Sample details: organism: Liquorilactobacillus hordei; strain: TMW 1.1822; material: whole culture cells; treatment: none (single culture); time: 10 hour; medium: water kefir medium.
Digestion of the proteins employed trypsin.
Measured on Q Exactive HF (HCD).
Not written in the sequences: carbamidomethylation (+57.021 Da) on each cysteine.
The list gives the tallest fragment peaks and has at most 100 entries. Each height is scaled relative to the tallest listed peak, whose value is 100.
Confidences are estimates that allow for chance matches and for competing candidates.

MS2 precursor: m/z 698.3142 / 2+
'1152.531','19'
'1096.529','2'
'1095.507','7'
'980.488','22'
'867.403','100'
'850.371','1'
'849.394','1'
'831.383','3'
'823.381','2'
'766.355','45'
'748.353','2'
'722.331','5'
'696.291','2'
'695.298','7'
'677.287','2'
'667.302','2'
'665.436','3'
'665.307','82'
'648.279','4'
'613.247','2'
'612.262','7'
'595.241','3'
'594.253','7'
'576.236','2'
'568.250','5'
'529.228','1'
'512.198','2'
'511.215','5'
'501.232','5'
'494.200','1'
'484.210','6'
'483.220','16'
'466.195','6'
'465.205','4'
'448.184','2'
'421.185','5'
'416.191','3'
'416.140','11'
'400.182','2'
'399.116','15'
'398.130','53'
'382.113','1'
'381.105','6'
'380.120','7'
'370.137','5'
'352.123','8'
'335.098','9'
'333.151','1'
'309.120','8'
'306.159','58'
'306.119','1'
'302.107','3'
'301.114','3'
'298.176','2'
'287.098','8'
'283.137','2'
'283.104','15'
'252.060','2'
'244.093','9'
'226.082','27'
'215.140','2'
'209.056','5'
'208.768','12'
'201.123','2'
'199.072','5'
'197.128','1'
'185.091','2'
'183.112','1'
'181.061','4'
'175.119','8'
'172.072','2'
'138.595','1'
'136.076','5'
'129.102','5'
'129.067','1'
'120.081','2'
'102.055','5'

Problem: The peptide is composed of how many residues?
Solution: The peptide is 12 residues long.

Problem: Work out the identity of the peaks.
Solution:
- 102.055: a1
- 120.081: immonium F
- 172.072: internal NG
- 175.119: y1
- 197.128: internal IT-H2O
- 215.140: internal IT
- 226.082: b2-H2O
- 244.093: b2
- 283.104: b3-H2O
- 287.098: internal NGD
- 301.114: b3
- 306.159: y2
- 398.130: b4-H2O
- 399.116: b4-NH3
- 400.182: internal NGDI
- 416.140: b4
- 421.185: y3
- 501.232: a5
- 511.215: b5-H2O
- 512.198: b5-NH3
- 529.228: b5
- 568.250: y4
- 612.262: b6-H2O
- 613.247: b6-NH3
- 648.279: y5-NH3
- 665.307: y5
- 766.355: y6
- 849.394: y7-H2O
- 850.371: y7-NH3
- 867.403: y7
- 980.488: y8
- 1095.507: y9
- 1152.531: y10

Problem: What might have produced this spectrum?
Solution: ENGDITTPFDMR (99%)

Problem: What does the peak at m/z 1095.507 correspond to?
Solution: Ion: y9. m/z: 1095.507. Corresponds to the last 9 residues (DITTPFDMR), charge 1+.

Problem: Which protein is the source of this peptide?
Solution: Probable phosphoketolase (BSQ50_09315, A0A3Q8CCV6, Liquorilactobacillus nagelii), residues 717 to 728; it is shared, with other genes numbering 1.

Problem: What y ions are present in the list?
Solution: y1, y2, y3, y4, y5, y6, y7, y8, y9 and y10.